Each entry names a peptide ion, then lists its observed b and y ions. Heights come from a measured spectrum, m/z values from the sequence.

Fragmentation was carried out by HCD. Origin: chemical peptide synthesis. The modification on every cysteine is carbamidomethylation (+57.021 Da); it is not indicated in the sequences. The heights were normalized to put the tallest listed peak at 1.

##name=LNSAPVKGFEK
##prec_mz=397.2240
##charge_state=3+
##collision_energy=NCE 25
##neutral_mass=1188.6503
147.113=0.10 y1
212.116=0.01 y3++
228.134=0.14 b2
240.626=0.01 y4++
276.155=0.02 y2
304.674=0.02 y5++
315.166=0.02 b3
354.208=0.01 y6++
386.203=0.01 b4
402.734=1.00 y7++
423.224=0.01 y3
438.253=0.20 y8++
480.245=0.17 y4
481.769=0.46 y9++
483.256=0.01 b5
538.790=0.90 y10++
582.325=0.01 b6
608.340=0.14 y5
707.409=0.07 y6
804.461=0.62 y7
875.499=0.09 y8
962.531=0.02 y9
//

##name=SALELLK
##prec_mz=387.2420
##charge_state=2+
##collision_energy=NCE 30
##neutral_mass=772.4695
147.113=0.30 y1
159.076=0.48 b2
260.197=0.35 y2
272.160=0.06 b3
308.207=0.06 y5++
373.281=0.30 y3
401.203=0.05 b4
502.324=0.44 y4
615.408=1.00 y5
686.445=0.22 y6
//

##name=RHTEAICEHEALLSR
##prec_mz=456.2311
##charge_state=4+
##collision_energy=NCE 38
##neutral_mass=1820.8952
147.587=0.39 b2++
175.119=0.32 y1
198.111=0.28 b3++
199.103=0.01 b5+++
262.151=0.25 y2
262.632=0.29 b4++
294.167=0.76 b2
298.151=0.19 b5++
354.693=0.02 b6++
375.235=0.38 y3
378.842=0.03 b9+++
395.215=0.21 b3
413.233=0.38 y7++
421.856=0.02 b10+++
434.708=0.02 b7++
477.754=0.03 y8++
488.319=0.38 y4
499.230=0.01 b8++
524.258=0.36 b4
557.769=0.30 y9++
559.356=1.00 y5
567.759=0.08 b9++
595.295=0.49 b5
614.311=0.07 y10++
632.280=0.08 b10++
649.830=0.04 y11++
667.799=0.05 b11++
688.399=0.83 y6
708.379=0.17 b6
825.458=0.37 y7
868.409=0.03 b7
954.500=0.17 y8
997.452=0.07 b8
1114.531=0.17 y9
1227.615=0.01 y10
//

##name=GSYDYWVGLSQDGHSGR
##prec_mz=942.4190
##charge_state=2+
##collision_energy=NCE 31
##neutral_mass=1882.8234
145.061=0.02 b2
175.119=0.02 y1
232.140=0.04 y2
308.124=0.04 b3
319.172=0.08 y3
423.151=0.16 b4
456.231=0.03 y4
478.731=0.01 y9++
507.242=0.01 y10++
513.253=0.32 y5
556.776=0.03 y11++
586.214=0.10 b5
628.280=0.06 y6
649.815=0.03 y12++
731.347=0.02 y13++
756.338=0.07 y7
772.294=0.08 b6
783.336=0.01 b14++
788.861=0.01 y14++
843.370=0.29 y8
871.362=0.05 b7
928.384=0.01 b8
956.454=0.12 y9
1013.476=1.00 y10
1112.544=0.49 y11
1298.624=0.26 y12
1461.687=0.04 y13
//

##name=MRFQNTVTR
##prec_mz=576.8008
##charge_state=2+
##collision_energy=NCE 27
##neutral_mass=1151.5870
175.119=1.00 y1
276.167=0.13 y2
288.149=0.21 b2
476.283=0.10 y4
489.745=0.15 b8++
590.326=0.15 y5
718.384=0.22 y6
778.366=0.23 b6
865.453=0.95 y7
877.435=0.40 b7
978.483=0.62 b8
//

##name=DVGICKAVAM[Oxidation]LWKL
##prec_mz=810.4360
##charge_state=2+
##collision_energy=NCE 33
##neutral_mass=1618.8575
132.102=0.06 y1
215.103=0.33 b2
260.197=1.00 y2
272.124=0.87 b3
385.208=0.24 b4
422.223=0.02 b8++
446.276=0.26 y3
457.742=0.06 b9++
474.273=0.03 y8++
531.260=0.23 b10++
538.320=0.03 y9++
545.239=0.07 b5
559.360=0.08 y4
618.336=0.15 y10++
673.334=0.05 b6
674.878=0.03 y11++
680.841=0.06 b12++
703.388=0.22 y12++
706.396=0.10 y5
744.371=0.26 b7
744.889=0.02 b13++
752.923=0.15 y13++
777.433=0.20 y6
843.439=0.27 b8
876.501=0.09 y7
914.476=0.15 b9
947.538=0.20 y8
1061.512=0.16 b10
1075.633=0.12 y9
1174.596=0.20 b11
1235.664=0.19 y10
1360.675=0.07 b12
1405.769=0.02 y12
//

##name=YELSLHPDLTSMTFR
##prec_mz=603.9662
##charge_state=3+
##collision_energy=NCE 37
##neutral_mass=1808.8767
175.119=0.07 y1
293.113=0.20 b2
322.187=0.02 y2
406.197=0.02 b3
534.263=0.03 y9++
534.772=0.01 b9++
554.276=0.04 y4
602.793=0.09 y10++
641.308=0.11 y5
702.851=0.02 y12++
742.355=0.10 y6
743.372=0.03 b6
759.393=0.05 y13++
823.914=0.02 y14++
855.439=0.25 y7
970.466=0.12 y8
1067.519=1.00 y9
1068.536=0.38 b9
1204.578=0.07 y10
1317.662=0.01 y11
//

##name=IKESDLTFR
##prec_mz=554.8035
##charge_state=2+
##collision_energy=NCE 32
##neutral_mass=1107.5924
175.119=0.05 y1
242.186=0.10 b2
287.148=0.01 b5++
322.187=0.02 y2
371.229=0.07 b3
423.235=0.04 y3
458.261=0.01 b4
498.261=0.50 y8++
536.319=0.19 y4
573.288=0.02 b5
651.346=0.06 y5
686.372=0.01 b6
738.378=0.35 y6
787.420=0.01 b7
867.421=1.00 y7
995.516=0.09 y8
//

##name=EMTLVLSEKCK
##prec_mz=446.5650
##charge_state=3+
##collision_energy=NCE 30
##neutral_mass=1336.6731
147.113=0.15 y1
261.090=0.05 b2
282.644=0.01 y4++
307.143=0.21 y2
326.160=0.21 y5++
362.138=0.01 b3
382.702=0.57 y6++
432.236=0.84 y7++
435.238=0.17 y3
488.778=0.40 y8++
539.302=0.40 y9++
564.281=0.15 y4
604.823=0.04 y10++
651.313=1.00 y5
764.397=0.80 y6
863.466=0.46 y7
976.550=0.02 y8
//